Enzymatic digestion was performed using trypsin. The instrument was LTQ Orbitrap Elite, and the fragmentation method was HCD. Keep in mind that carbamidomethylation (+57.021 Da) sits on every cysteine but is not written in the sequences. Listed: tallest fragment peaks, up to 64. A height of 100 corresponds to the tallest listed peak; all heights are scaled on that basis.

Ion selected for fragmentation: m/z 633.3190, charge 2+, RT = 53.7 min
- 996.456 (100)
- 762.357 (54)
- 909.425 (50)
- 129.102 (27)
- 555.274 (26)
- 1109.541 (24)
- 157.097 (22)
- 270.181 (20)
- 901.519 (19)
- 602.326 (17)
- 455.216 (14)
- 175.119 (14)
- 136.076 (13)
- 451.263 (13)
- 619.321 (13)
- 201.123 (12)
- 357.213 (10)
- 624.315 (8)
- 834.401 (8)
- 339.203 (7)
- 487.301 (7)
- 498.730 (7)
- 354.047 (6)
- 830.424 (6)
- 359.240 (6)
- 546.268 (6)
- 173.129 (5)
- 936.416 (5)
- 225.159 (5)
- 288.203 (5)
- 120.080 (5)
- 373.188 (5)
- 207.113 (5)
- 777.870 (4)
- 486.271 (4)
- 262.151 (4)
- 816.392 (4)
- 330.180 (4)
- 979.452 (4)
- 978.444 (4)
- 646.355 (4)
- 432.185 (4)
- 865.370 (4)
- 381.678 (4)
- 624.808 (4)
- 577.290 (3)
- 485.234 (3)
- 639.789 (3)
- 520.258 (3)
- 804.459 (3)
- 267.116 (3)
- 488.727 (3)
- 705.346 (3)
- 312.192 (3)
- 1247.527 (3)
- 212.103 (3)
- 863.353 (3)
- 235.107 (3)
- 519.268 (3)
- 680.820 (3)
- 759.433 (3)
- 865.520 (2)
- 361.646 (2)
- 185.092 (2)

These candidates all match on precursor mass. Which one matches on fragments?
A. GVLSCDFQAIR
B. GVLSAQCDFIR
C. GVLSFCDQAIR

C, GVLSFCDQAIR.

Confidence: very high
Ions assigned:
m/z 120.080: immonium F
m/z 129.102: a2
m/z 157.097: b2
m/z 173.129: internal LS-CO
m/z 175.119: y1
m/z 201.123: internal LS
m/z 207.113: internal SF-CO
m/z 235.107: internal SF
m/z 270.181: b3
m/z 288.203: y2
m/z 339.203: b4-H2O
m/z 357.213: b4
m/z 359.240: y3
m/z 381.678: y6(2+)
m/z 455.216: y7(2+)
m/z 486.271: b5-H2O
m/z 487.301: y4
m/z 498.730: y8(2+)
m/z 546.268: y9-H2O(2+)
m/z 555.274: y9(2+)
m/z 602.326: y5
m/z 624.315: precursor-H2O(2+)
m/z 624.808: precursor-NH3(2+)
m/z 762.357: y6
m/z 909.425: y7
m/z 978.444: b9
m/z 979.452: b9 M+1
m/z 996.456: y8
m/z 1109.541: y9